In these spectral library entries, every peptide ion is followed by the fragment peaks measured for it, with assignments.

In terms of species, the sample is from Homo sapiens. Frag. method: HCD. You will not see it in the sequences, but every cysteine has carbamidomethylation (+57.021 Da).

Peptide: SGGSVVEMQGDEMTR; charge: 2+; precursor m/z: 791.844
120.082, 7; 129.103, 7; 133.043, 3; 136.076, 10; 145.061, 8 (b2); 147.113, 3; 175.119, 24 (y1); 187.108, 3 (internal-SV)
199.108, 3; 202.082, 11 (b3); 226.119, 3; 229.119, 6 (internal-VE); 241.082, 8; 244.093, 3; 245.077, 7 (internal-DE); 249.124, 3
256.093, 3; 256.130, 6; 261.120, 3 (a4); 271.104, 35 (b4-H2O); 276.167, 8 (y2); 279.098, 4; 289.116, 22 (b4); 307.143, 6
312.177, 11; 325.152, 5; 342.178, 12; 343.163, 7; 352.162, 11; 360.190, 14 (a5); 370.172, 44 (b5-H2O); 388.182, 20 (b5)
389.134, 3; 407.209, 9 (y3); 411.248, 11; 424.222, 7; 441.247, 3; 459.258, 8 (a6); 469.242, 14 (b6-H2O); 487.254, 7 (b6)
499.218, 5; 499.288, 5; 535.238, 20; 572.772, 6; 598.276, 6 (b7-H2O); 616.293, 6 (b7); 651.279, 5 (y5); 708.302, 45 (y6)
708.418, 11; 729.338, 6; 765.442, 14; 819.342, 10; 823.391, 11; 836.354, 35 (y7); 852.472, 12; 967.398, 62 (y8)
1078.437, 10 (y9-H2O); 1081.455, 5; 1096.438, 100 (y9); 1143.542, 7; 1178.496, 6 (y10-NH3); 1195.507, 95 (y10); 1294.573, 14 (y11); 1295.598, 8
Conf.: very strong, 99%

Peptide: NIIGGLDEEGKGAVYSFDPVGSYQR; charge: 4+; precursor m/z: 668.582
120.080, 23 (F immonium); 129.103, 8; 136.076, 30 (Y immonium); 147.113, 4; 155.118, 6; 157.134, 5; 169.134, 19 (internal-PV-CO); 173.129, 16
175.120, 9 (y1); 182.100, 11; 183.114, 9; 197.129, 10 (internal-PV); 199.181, 25 (internal-II-CO); 200.140, 61 (a2); 201.122, 8; 207.113, 7 (internal-SF-CO)
227.176, 30 (internal-II); 228.135, 33 (b2); 235.108, 6 (internal-SF); 242.151, 4; 251.103, 6 (internal-YS); 263.101, 9 (internal-FD); 312.156, 4 (internal-DPV); 340.260, 23
341.217, 17 (b3); 350.135, 12 (internal-SFD); 403.712, 47 (y7²⁺); 425.351, 4; 461.226, 6 (y8²⁺); 466.245, 6 (y3); 510.269, 5; 513.199, 17 (internal-YSFD)
553.275, 13 (y4); 554.820, 4; 579.331, 4; 610.296, 100 (y5); 625.295, 14; 693.368, 5; 709.364, 20 (y6); 724.364, 9
769.404, 4; 775.863, 4; 776.362, 4; 794.416, 7; 806.417, 73 (y7); 818.446, 4; 819.887, 5; 820.389, 5
833.418, 4; 881.450, 26; 888.441, 4; 912.414, 7; 921.445, 15 (y8); 925.433, 6; 944.449, 6; 945.453, 8
994.536, 10; 995.535, 14; 1013.493, 6; 1107.639, 6; 1108.631, 11; 1126.579, 6 (b11); 1254.630, 4 (b13); 1353.707, 5 (b14)
Conf.: very strong, 99%

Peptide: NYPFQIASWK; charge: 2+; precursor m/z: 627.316
101.071, 3 (Q immonium); 102.055, 11; 110.071, 17; 120.081, 75 (F immonium); 129.102, 14 (y1-H2O); 130.065, 13; 130.086, 6 (y1-NH3); 136.076, 61 (Y immonium)
146.060, 19; 147.113, 12 (y1); 150.058, 6; 159.091, 11 (W immonium); 169.098, 4; 173.129, 5; 175.119, 15; 183.149, 5
185.165, 6; 188.072, 4; 201.123, 11; 213.159, 4; 215.139, 11; 217.134, 17 (internal-PF-CO); 219.149, 5; 227.177, 3
229.117, 4; 233.092, 16; 233.129, 4; 233.166, 4; 245.129, 10 (internal-PF); 249.124, 4; 250.119, 100 (a2); 261.160, 5
276.134, 4 (internal-FQ); 277.118, 4; 320.122, 5; 373.186, 21 (internal-PFQ); 397.747, 4; 414.245, 3; 420.223, 11 (y3); 480.250, 3 (y8-NH3²⁺)
488.766, 23 (y8²⁺); 491.261, 13 (y4); 537.284, 4; 539.330, 6; 557.305, 4 (internal-PFQIA); 604.345, 15 (y5); 638.322, 14; 646.307, 5
666.360, 3; 715.371, 5 (y6-NH3); 732.398, 14 (y6); 739.357, 5; 767.356, 5; 794.486, 13; 795.488, 14; 812.407, 5
823.426, 4; 879.470, 21 (y7); 880.460, 12; 896.524, 11; 976.523, 68 (y8); 978.511, 4; 1008.495, 10; 1150.566, 6
Conf.: strong, 90%